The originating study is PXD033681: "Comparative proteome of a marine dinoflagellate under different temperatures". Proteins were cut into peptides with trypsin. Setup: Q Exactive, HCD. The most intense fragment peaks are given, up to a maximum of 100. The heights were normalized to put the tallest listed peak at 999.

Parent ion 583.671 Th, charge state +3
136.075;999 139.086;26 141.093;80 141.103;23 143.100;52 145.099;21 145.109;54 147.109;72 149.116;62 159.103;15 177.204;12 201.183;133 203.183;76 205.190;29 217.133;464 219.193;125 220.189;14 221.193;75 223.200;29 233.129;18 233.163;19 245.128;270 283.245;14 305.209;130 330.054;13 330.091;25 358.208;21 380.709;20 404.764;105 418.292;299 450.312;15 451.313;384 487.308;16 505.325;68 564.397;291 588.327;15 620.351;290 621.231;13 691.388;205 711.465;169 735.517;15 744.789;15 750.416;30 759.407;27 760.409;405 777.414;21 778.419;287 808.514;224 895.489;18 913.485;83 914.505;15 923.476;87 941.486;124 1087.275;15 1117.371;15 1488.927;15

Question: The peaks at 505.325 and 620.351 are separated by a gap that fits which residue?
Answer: The spacing of 115.026 matches aspartate (D), whose residue mass is 115.027.

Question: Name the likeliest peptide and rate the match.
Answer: (itraq8)-LSDASYPFLK(itraq8)
Est. probability: 0.99

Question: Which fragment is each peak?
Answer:
- 136.075: imm Y
- 217.133: int. PF-28
- 245.128: int. PF
- 305.209: whole tag
- 358.208: int. PFL
- 404.764: y4(2+)
- 418.292: b1
- 451.313: y1
- 505.325: b2
- 564.397: y2
- 620.351: b3
- 691.388: b4
- 711.465: y3
- 760.409: b5-18
- 778.419: b5
- 808.514: y4
- 913.485: a6
- 923.476: b6-18
- 941.486: b6

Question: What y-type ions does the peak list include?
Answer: y1, y2, y3 and y4.

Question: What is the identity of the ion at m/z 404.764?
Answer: mz=404.764; ion=y4(2+); description=the last 4 residues (PFLK), charge 2+

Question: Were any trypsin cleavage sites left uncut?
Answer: No, none.